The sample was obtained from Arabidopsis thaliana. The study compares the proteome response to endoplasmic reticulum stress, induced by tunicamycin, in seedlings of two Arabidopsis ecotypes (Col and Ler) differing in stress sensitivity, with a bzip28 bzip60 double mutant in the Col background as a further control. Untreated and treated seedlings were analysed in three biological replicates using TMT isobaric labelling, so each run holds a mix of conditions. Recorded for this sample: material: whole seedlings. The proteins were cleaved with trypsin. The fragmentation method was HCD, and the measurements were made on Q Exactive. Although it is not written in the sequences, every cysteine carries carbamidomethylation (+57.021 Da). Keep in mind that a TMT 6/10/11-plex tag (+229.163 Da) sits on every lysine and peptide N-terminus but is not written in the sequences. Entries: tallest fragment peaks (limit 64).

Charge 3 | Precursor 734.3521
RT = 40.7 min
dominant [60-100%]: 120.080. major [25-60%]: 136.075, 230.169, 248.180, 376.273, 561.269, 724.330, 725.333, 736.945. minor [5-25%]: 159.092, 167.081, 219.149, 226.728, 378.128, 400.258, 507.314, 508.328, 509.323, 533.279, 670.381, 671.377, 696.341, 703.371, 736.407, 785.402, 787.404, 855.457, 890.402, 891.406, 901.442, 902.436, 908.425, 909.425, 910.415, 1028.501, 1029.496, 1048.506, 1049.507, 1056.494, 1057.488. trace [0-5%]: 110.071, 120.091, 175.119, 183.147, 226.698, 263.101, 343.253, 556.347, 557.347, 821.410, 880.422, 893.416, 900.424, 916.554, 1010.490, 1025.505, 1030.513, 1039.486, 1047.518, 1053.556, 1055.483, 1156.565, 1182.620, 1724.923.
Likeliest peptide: DSEYPSFVFDDYMK, probability 99%
PTMs: only the fixed ones
Calculated mass: 2200.0440 Da
Mass error: -4.3 ppm
Explained intensity: 49%
Bond coverage: 9 of 13
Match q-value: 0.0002
Neutral mass: 2200.034 Da
Residues whose order the peaks leave open: D1-E3, P5-S6, V8-F9
Annotated peaks: 376.27: y1; 507.31: y2; 670.38: y3; 785.40: y4; 900.42: y5; 561.27: b3; 724.33: b4; 908.43: b6; 1055.48: b7; 1029.50: y6-H2O; 890.40: b6-H2O; 533.28: a3; 696.34: a4; 880.42: a6; 263.10: internal-FD; 378.13: internal-FDD; 120.08: imm F; 136.08: imm Y; 230.17: whole tag; 1030.51: y6-H2O M+1